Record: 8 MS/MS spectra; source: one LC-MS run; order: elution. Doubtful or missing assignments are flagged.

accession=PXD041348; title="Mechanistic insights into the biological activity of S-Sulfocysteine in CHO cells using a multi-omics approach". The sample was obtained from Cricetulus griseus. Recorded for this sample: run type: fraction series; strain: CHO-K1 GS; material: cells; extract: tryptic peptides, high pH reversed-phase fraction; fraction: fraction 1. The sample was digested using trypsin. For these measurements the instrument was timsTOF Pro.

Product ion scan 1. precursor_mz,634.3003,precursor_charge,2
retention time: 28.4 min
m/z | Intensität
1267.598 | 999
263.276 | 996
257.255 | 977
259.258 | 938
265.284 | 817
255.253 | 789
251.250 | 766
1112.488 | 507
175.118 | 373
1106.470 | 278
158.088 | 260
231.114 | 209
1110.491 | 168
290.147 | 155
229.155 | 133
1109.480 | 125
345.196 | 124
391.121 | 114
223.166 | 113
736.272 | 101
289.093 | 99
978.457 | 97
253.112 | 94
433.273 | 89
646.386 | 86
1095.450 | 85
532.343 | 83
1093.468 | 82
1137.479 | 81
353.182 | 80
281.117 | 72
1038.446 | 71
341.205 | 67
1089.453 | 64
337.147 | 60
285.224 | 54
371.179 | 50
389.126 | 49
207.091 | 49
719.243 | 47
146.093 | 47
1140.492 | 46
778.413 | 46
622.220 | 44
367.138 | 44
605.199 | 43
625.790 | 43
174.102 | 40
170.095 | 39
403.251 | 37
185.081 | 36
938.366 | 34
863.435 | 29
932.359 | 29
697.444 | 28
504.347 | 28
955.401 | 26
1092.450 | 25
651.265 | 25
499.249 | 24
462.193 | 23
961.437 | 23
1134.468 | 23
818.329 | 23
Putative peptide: [+304.2071]-GAVNC[+57.0215]GDDR
ID confidence: 90%
Peak identities:
parent+ 1267.60
y1+ 175.12
y2+ 290.15
y6+ 736.27
b7+ 978.46
b2+ 433.27
b4+ 646.39
b3+ 532.34
y6-NH3+ 719.24
y5+ 622.22
y5-NH3+ 605.20
parent-NH3++ 625.79
b6+ 863.44
a3+ 504.35
y4+ 462.19
b7-NH3+ 961.44

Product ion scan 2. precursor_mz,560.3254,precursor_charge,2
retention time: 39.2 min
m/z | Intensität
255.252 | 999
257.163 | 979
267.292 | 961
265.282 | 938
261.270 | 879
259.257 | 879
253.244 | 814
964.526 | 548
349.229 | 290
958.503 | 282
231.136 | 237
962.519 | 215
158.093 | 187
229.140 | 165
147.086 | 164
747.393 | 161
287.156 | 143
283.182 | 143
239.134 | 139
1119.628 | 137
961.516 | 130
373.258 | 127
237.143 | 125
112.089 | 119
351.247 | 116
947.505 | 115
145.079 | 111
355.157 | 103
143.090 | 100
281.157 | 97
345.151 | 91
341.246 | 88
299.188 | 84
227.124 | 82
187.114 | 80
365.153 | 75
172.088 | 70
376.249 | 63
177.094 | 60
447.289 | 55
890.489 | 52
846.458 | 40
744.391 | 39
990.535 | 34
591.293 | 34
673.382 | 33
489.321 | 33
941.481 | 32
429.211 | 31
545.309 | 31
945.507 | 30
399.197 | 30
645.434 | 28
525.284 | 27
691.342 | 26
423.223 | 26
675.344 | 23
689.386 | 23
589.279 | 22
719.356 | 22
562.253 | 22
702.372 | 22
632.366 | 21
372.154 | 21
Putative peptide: [+304.2071]-AAQGDVVR
ID confidence: 70%
Peak identities:
y2-NH3+ 257.16
y1-NH3+ 158.09
b5+ 747.39
y3+ 373.26
b1+ 376.25
b2+ 447.29
b6+ 846.46
y7+ 744.39
y5+ 545.31
b4+ 632.37

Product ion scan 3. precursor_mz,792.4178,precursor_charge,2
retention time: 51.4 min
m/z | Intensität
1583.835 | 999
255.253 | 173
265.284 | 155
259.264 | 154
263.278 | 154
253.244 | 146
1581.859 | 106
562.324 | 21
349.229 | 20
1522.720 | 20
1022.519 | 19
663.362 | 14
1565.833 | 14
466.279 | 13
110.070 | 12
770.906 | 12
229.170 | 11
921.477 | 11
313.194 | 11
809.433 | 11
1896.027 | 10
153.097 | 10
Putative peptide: [+304.2071]-AADTPGEATPPPR
ID confidence: 85%
Peak identities:
parent+ 1583.84
b3+ 562.32
y10+ 1022.52
b4+ 663.36
y4+ 466.28
y9+ 921.48

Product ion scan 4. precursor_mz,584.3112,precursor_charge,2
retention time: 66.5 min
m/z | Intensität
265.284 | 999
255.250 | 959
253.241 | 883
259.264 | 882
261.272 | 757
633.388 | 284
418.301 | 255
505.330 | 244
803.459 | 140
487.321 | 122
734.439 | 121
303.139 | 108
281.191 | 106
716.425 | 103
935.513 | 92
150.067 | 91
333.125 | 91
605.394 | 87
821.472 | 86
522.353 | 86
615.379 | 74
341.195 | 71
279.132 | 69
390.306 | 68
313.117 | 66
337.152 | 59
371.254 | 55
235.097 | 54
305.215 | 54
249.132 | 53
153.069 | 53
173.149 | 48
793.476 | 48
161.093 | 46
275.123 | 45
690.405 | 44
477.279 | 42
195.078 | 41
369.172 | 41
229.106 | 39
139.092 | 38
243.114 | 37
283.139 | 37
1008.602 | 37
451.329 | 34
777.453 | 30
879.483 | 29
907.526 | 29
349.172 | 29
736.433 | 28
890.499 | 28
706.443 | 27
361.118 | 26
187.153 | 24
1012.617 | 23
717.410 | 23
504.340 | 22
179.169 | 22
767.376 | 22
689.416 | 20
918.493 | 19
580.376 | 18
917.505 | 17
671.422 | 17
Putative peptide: [+304.2071]-LSQTSNVD
ID confidence: 99%
Peak identities:
b3+ 633.39
b1+ 418.30
b2+ 505.33
b5-H2O+ 803.46
b2-H2O+ 487.32
b4+ 734.44
b4-H2O+ 716.43
b6+ 935.51
a3+ 605.39
b5+ 821.47
b3-H2O+ 615.38
a1+ 390.31
intact tag 305.22
a5+ 793.48
a4+ 706.44
b4-NH3+ 717.41
b6-NH3+ 918.49
b6-H2O+ 917.51

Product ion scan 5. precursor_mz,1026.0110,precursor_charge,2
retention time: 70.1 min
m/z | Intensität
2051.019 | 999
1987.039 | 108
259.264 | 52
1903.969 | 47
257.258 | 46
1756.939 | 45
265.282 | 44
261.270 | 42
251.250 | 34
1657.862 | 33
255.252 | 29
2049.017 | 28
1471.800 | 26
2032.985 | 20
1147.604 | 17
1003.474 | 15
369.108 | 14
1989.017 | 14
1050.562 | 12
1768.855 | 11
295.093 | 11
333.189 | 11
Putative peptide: [+304.2071]-RPQYSNPPVQGEVM[+15.9949]E
ID confidence: 90%
Peak identities:
parent+ 2051.02
b14+ 1903.97
b13+ 1756.94
b12+ 1657.86
b10+ 1471.80
b7+ 1147.60
b6+ 1050.56
y2+ 295.09

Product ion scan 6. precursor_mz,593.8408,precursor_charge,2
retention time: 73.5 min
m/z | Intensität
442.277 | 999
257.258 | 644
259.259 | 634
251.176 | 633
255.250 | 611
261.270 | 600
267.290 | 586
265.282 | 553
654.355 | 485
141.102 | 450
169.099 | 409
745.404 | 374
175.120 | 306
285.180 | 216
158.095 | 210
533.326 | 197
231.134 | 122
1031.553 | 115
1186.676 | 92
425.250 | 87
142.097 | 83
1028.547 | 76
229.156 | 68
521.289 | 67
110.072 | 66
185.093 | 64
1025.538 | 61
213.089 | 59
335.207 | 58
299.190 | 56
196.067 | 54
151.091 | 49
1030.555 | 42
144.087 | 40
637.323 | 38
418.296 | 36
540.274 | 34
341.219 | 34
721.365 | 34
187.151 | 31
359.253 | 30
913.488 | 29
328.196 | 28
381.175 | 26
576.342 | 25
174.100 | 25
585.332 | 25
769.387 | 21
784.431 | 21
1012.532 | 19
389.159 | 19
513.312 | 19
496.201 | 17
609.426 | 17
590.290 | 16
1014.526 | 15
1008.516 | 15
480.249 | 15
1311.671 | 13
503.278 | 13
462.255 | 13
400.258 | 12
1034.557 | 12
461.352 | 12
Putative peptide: [+304.2071]-LDPDPAVR
ID confidence: 98%
Peak identities:
y4+ 442.28
y6+ 654.36
b4+ 745.40
y1+ 175.12
y1-NH3+ 158.10
b2+ 533.33
parent+ 1186.68
y4-NH3+ 425.25
y6-NH3+ 637.32
b1+ 418.30
y5-NH3+ 540.27
b6+ 913.49
y3-NH3+ 328.20
internal-PDPA 381.18
parent-NH3++ 585.33
y7+ 769.39

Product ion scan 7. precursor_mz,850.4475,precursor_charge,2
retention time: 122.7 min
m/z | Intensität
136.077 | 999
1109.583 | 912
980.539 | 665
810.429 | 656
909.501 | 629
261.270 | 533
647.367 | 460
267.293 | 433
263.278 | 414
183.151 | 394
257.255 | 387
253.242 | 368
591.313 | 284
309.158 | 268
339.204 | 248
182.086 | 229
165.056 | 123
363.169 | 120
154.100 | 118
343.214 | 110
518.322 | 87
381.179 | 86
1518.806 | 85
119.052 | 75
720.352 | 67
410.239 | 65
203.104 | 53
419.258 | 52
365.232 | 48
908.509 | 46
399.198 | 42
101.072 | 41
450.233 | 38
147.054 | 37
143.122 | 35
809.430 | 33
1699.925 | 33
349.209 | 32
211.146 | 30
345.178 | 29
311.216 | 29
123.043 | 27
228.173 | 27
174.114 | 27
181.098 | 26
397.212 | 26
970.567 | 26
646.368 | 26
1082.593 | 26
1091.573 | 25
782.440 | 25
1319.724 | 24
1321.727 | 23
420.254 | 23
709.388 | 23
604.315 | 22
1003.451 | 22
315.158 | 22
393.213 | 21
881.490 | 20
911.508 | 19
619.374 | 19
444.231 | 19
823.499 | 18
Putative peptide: [+304.2071]-NVEYVAEPIQAY
ID confidence: 99%
Peak identities:
Y immonium 136.08
b7+ 1109.58
b6+ 980.54
b4+ 810.43
b5+ 909.50
b3+ 647.37
internal-PI-CO 183.15
y5+ 591.31
internal-PIQ 339.20
y3-H2O+ 363.17
b2+ 518.32
y3+ 381.18
b11+ 1518.81
y6+ 720.35
internal-PIQA 410.24
b1+ 419.26
Q immonium 101.07
internal-PI 211.15
b7-H2O+ 1091.57
a4+ 782.44
b9+ 1319.72
a3+ 619.37

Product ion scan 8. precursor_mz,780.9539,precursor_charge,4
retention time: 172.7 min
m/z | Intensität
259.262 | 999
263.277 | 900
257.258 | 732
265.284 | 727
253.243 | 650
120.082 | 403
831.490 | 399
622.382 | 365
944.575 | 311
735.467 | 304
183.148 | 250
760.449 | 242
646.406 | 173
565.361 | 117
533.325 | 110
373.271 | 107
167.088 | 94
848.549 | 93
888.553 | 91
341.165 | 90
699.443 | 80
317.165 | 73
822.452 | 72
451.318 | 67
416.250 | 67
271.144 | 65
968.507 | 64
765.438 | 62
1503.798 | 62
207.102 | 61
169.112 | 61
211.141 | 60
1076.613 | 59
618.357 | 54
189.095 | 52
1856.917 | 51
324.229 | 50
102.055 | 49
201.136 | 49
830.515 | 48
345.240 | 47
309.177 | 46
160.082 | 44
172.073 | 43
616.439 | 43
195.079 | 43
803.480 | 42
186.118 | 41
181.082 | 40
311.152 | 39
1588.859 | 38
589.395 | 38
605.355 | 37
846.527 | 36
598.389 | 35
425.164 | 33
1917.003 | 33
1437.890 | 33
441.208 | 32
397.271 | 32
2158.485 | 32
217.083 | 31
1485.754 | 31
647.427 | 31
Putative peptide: [+304.2071]-AIVDAALMTDETISNVPILILGNK[+304.2071] picked at isotope +1
ID confidence: 60%
Peak identities:
y3+ 622.38
y4+ 735.47
y2+ 565.36
y5+ 848.55
y1+ 451.32
E immonium 102.06
y3-NH3+ 605.36